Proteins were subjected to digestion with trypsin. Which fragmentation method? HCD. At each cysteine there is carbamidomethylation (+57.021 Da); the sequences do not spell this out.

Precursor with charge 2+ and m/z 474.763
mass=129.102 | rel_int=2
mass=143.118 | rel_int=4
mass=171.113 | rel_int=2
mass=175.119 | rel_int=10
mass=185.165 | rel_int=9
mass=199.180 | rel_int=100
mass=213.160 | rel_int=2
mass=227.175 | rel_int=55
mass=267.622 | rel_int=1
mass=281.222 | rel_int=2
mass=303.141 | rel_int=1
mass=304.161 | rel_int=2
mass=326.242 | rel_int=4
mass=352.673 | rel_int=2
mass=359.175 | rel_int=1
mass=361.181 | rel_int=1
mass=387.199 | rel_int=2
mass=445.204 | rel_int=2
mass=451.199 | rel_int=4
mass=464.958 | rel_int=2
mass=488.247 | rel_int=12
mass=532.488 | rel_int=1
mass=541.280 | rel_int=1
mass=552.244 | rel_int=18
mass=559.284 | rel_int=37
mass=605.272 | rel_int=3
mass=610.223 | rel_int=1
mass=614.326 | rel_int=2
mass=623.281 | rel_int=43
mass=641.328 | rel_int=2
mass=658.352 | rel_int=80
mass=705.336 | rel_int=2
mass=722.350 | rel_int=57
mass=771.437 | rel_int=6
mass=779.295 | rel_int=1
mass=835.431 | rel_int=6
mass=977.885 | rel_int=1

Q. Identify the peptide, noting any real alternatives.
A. ILVATM[Oxidation]ER, 99%

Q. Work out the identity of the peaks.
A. 199.180 [a2] | 658.352 [y6-CH4SO] | 722.350 [y6] | 227.175 [b2] | 623.281 [y5] | 559.284 [y5-CH4SO] | 552.244 [y4] | 488.247 [y4-CH4SO] | 175.119 [y1] | 185.165 [internal LV-CO] | 771.437 [y7-CH4SO] | 835.431 [y7] | 326.242 [b3] | 143.118 [internal VA-CO] | 451.199 [y3] | 605.272 [y5-H2O] | 352.673 [y6-H2O²⁺] | 213.160 [internal LV] | 304.161 [y2] | 171.113 [internal VA] | 387.199 [y3-CH4SO] | 267.622 [y4-H2O²⁺] | 303.141 [y5-H2O²⁺]